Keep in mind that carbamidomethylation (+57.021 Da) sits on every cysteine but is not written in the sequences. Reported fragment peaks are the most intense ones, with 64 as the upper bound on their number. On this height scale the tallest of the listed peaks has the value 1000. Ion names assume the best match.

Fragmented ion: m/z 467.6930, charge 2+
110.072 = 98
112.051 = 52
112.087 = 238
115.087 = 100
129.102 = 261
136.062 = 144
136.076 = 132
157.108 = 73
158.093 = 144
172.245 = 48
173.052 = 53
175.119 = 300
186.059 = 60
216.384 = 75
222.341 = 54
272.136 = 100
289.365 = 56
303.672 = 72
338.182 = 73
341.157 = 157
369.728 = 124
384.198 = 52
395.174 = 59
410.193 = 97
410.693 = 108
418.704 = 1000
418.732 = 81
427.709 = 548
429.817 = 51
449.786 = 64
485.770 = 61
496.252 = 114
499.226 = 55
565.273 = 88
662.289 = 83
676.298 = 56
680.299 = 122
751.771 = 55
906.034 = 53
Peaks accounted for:
418.704: precursor-H3PO4++
175.119: y1
112.087: Imm-R-NH3
341.157: b3-H3PO4
158.093: y1-NH3
136.076: Imm-Y
680.299: y6-H3PO4
496.252: y4
272.136: b2
565.273: y5-H3PO4
662.289: b6-H3PO4
157.108: y1-H2O
338.182: y2
499.226: b5-H3PO4
Interpretation: RDS[Phospho]ASYR (prob. 0.95)
Modifications: phosphorylation on S3
Matched intensity: 52%

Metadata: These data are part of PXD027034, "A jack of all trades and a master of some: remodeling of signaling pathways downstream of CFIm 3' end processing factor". The sample was prepared from Homo sapiens. Recorded for this sample: material: cultured cells (cell line). Instrument = Q Exactive HF.